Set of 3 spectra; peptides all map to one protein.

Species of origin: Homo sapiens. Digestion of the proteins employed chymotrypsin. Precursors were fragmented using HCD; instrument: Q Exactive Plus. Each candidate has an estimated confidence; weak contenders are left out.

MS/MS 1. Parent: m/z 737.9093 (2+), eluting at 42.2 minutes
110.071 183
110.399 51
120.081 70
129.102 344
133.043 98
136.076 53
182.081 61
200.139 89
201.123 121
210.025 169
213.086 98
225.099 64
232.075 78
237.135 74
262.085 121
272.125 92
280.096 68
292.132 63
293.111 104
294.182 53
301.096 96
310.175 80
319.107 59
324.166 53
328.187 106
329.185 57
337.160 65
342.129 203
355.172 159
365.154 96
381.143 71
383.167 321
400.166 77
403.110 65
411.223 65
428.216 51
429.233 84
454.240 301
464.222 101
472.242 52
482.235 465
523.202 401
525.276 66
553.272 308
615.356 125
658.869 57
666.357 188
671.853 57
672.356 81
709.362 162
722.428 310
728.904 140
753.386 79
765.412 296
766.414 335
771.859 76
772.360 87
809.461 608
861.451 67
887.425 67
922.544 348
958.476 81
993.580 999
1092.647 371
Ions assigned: y6 (722.428), y7 +S (809.461), y8 +I (922.544), y9 +A (993.580), y10 +V (1092.647), y11^2 +H (615.356), y12^2 +S (658.869), b4 (383.167), b5 +V (482.235), b6 +A (553.272), b7 +I (666.357), b8 +S (753.386), b13^2 (672.356), b4-H2O (365.154), b5-H2O (464.222), a4 (355.172), a5 (454.240), a6 (525.276), parent-H2O^2 (728.904), internal-IS (201.123), internal-SH (225.099), internal-HV (237.135), internal-SPS (272.125), internal-SHV (324.166), imm H (110.071)
Best candidate: GTSHVAISPSHRLL (prob. 99%)

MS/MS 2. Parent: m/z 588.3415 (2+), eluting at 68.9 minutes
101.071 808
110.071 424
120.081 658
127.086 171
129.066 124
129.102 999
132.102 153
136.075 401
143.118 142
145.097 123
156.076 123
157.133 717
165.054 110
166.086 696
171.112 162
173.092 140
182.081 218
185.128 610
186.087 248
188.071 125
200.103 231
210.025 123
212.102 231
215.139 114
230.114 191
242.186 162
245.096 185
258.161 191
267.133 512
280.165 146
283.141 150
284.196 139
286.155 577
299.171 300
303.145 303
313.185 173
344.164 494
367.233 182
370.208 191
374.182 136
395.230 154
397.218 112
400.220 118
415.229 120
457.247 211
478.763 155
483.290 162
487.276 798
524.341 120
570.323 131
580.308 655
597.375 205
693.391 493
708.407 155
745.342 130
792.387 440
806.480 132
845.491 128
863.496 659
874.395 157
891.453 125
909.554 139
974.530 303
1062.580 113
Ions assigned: y1 +F (166.086), y2 +T (267.133), y5 +KGQ (580.308), y6 +I (693.391), y7 +L (806.480), y8 +G (863.496), b2 +LA (185.128), b3 +Q (313.185), b4 +G (370.208), b5 +L (483.290), b9 (909.554), y7-NH3^2 (395.230), y8-H2O (845.491), y9-NH3 (974.530), y9-H2O^2 (487.276), a2 (157.133), internal-GL-CO (143.118), internal-GL (171.112), internal-QG (186.087), internal-AQ (200.103), internal-QT-H2O (212.102), internal-QT (230.114), internal-IK (242.186), internal-GLI (284.196), internal-QGL (299.171), internal-KGQT (415.229), imm Q (101.071), imm F (120.081)
Best candidate: LAQGLIKGQTF (prob. 99%)

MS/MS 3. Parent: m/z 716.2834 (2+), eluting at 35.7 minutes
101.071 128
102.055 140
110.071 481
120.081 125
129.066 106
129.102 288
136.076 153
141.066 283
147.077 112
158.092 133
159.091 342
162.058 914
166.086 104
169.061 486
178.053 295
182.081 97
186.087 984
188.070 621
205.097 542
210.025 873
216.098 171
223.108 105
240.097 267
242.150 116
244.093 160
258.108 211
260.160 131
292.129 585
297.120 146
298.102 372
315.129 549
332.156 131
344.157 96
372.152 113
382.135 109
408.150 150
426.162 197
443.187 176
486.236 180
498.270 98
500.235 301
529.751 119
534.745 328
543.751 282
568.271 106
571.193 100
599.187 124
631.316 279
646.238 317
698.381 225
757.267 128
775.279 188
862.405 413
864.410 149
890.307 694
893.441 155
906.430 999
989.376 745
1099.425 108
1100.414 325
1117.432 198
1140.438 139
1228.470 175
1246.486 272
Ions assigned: y1 +W (205.097), y2 +S (292.129), y5 +HGC[Carbamidomethyl] (646.238), y6 +E (775.279), y7 +D (890.307), y8 +V (989.376), y9 +Q (1117.432), y10 +E (1246.486), b2 +AN (186.087), b3 +E (315.129), b4 +Q (443.187), b10 (1140.438), y6-H2O (757.267), y9-H2O (1099.425), y9-NH3 (1100.414), y10-H2O (1228.470), b2-NH3 (169.061), b3-H2O (297.120), b3-NH3 (298.102), b4-NH3 (426.162), a2 (158.092), internal-NE-CO (216.098), internal-EQ-H2O (240.097), internal-NE (244.093), internal-EQ (258.108), internal-NEQ (372.152), internal-DEH (382.135), imm Q (101.071), imm E (102.055), imm H (110.071), imm W (159.091)
Best candidate: ANEQVDEHGC[Carbamidomethyl]SW (prob. 99%)

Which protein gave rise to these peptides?
Leucine--tRNA ligase, mitochondrial (LARS2, Q15031).

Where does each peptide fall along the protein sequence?
ANEQVDEHGCSW (216-227), GTSHVAISPSHRLL (308-321), LAQGLIKGQTF (594-604).

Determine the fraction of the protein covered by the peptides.
37 of 903 residues (4%).